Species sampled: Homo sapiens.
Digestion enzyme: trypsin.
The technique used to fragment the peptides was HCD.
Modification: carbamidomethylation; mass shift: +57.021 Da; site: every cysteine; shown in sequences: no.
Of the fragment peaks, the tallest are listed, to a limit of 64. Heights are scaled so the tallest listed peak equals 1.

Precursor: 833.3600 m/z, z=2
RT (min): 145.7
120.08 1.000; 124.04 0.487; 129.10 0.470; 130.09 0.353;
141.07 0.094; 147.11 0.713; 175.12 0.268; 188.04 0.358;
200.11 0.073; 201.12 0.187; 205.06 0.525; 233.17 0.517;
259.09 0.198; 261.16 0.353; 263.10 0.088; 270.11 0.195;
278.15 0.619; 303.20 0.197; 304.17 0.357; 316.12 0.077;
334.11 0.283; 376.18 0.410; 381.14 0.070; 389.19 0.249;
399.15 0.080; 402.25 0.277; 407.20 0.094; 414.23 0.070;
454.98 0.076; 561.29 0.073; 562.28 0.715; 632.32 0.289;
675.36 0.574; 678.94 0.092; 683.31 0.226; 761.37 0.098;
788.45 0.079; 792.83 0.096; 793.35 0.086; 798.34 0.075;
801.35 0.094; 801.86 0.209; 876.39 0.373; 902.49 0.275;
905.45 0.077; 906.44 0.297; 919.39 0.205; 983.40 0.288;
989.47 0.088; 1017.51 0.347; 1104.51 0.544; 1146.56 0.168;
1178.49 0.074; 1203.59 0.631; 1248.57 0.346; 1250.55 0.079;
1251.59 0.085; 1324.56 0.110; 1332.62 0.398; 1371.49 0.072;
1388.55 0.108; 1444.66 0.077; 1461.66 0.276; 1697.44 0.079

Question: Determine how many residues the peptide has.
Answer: A total of 14 residues.

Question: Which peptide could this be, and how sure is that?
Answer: GM[Oxidation]EEGEDNLLCNLR
Confidence: 90%

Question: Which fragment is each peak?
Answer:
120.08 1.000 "unassigned"; 124.04 0.487 "unassigned"; 129.10 0.470 "unassigned"; 130.09 0.353 "unassigned";
141.07 0.094 "b2-CH4SO"; 147.11 0.713 "unassigned"; 175.12 0.268 "y1"; 188.04 0.358 "unassigned";
200.11 0.073 "unassigned"; 201.12 0.187 "unassigned"; 205.06 0.525 "b2"; 233.17 0.517 "unassigned";
259.09 0.198 "unassigned"; 261.16 0.353 "unassigned"; 263.10 0.088 "unassigned"; 270.11 0.195 "b3-CH4SO";
278.15 0.619 "unassigned"; 303.20 0.197 "unassigned"; 304.17 0.357 "unassigned"; 316.12 0.077 "int. EEG";
334.11 0.283 "b3"; 376.18 0.410 "unassigned"; 381.14 0.070 "unassigned"; 389.19 0.249 "unassigned";
399.15 0.080 "b4-CH4SO"; 402.25 0.277 "y3"; 407.20 0.094 "unassigned"; 414.23 0.070 "unassigned";
454.98 0.076 "unassigned"; 561.29 0.073 "unassigned"; 562.28 0.715 "y4"; 632.32 0.289 "unassigned";
675.36 0.574 "y5"; 678.94 0.092 "unassigned"; 683.31 0.226 "unassigned"; 761.37 0.098 "unassigned";
788.45 0.079 "y6"; 792.83 0.096 "unassigned"; 793.35 0.086 "unassigned"; 798.34 0.075 "unassigned";
801.35 0.094 "unassigned"; 801.86 0.209 "unassigned"; 876.39 0.373 "unassigned"; 902.49 0.275 "y7";
905.45 0.077 "unassigned"; 906.44 0.297 "unassigned"; 919.39 0.205 "unassigned"; 983.40 0.288 "unassigned";
989.47 0.088 "unassigned"; 1017.51 0.347 "y8"; 1104.51 0.544 "unassigned"; 1146.56 0.168 "y9";
1178.49 0.074 "unassigned"; 1203.59 0.631 "y10"; 1248.57 0.346 "unassigned"; 1250.55 0.079 "unassigned";
1251.59 0.085 "unassigned"; 1324.56 0.110 "unassigned"; 1332.62 0.398 "y11"; 1371.49 0.072 "unassigned";
1388.55 0.108 "unassigned"; 1444.66 0.077 "unassigned"; 1461.66 0.276 "y12"; 1697.44 0.079 "unassigned"

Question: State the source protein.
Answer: Integrator complex subunit 2 (INTS2, Q9H0H0), residues 978 to 991.

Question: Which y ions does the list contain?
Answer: y1, y3, y4, y5, y6, y7, y8, y9, y10, y11 and y12.

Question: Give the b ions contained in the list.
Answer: b2 and b3.

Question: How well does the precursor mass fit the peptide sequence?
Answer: The m/z should be 833.3640 in theory, so the error is -4.8 ppm.